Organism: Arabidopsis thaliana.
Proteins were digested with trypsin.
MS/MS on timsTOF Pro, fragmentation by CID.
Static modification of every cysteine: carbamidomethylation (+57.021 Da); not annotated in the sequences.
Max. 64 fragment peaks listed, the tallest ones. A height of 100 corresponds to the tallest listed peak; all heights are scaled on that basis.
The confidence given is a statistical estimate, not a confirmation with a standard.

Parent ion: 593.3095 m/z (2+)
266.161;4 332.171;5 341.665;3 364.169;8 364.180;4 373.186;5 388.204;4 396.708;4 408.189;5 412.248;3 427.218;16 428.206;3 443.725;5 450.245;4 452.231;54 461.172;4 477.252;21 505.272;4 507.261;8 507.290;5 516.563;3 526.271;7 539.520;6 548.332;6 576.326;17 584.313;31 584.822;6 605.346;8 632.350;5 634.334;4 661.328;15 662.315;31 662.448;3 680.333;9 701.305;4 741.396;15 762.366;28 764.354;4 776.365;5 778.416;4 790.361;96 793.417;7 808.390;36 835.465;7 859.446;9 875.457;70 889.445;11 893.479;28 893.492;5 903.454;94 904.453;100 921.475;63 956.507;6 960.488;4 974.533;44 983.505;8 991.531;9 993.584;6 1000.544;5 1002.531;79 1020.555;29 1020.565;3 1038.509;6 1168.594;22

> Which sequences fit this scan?
QGMKPHELVF 0.99

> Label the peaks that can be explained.
364.17 [int PHE]; 427.22 [b4-H2O]; 428.21 [b4-NH3]; 452.23 [b8-H2O++]; 477.25 [int PHEL]; 507.29 [y4]; 576.33 [int PHELV]; 584.31 [precursor-H2O++]; 661.33 [b6-H2O]; 662.32 [b6-NH3]; 808.39 [b7]; 893.48 [a8]; 904.45 [b8-NH3]; 921.48 [b8]; 1000.54 [y8]; 1002.53 [b9-H2O]

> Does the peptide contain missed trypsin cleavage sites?
The peptide contains none.

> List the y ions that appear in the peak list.
y4 and y8.